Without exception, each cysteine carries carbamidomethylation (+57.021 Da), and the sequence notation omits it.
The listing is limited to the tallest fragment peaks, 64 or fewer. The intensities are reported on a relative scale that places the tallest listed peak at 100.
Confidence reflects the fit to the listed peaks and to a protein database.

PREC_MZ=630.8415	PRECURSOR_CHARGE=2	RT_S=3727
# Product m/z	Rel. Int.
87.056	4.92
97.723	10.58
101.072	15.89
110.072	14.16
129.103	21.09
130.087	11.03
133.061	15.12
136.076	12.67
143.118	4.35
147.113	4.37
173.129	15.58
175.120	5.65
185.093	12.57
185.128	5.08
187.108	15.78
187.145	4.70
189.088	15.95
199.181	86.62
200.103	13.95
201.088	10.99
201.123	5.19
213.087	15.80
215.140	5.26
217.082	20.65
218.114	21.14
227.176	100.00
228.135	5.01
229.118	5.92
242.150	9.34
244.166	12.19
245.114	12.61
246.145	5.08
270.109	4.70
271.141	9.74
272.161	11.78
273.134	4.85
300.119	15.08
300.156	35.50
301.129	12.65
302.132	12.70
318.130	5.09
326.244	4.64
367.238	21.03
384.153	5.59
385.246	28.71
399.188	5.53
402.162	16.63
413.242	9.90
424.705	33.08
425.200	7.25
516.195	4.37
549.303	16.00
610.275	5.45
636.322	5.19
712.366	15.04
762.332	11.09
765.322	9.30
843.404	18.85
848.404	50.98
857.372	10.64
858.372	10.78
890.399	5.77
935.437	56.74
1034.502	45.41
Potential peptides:
#1 LLVSPDTSDSVK (0.90)
PTMs: none; Cleavages seen: 5 of 11; Protein's organism: Nematostella vectensis; Residues whose order the peaks leave open: P5-D6, T7-V11
Marked peaks:
* 147.113 = y(1)
* 636.322 = y(6)
* 848.404 = y(8)
* 424.705 = y(8)²⁺
* 935.437 = y(9)
* 1034.502 = y(10)
* 227.176 = b(2)
* 326.244 = b(3)
* 129.103 = y(1)-H2O
* 130.087 = y(1)-NH3
* 199.181 = a(2)
* 300.119 = internal-SPD
* 399.188 = internal-VSPD
* 516.195 = internal-PDTSD

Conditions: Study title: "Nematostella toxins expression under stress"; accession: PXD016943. The specimen is from Nematostella vectensis. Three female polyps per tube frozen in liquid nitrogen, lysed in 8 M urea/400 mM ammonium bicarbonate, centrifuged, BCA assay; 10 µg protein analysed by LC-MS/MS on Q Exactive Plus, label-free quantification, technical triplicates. Peptides were produced with trypsin as the protease. Peptide fragmentation: HCD.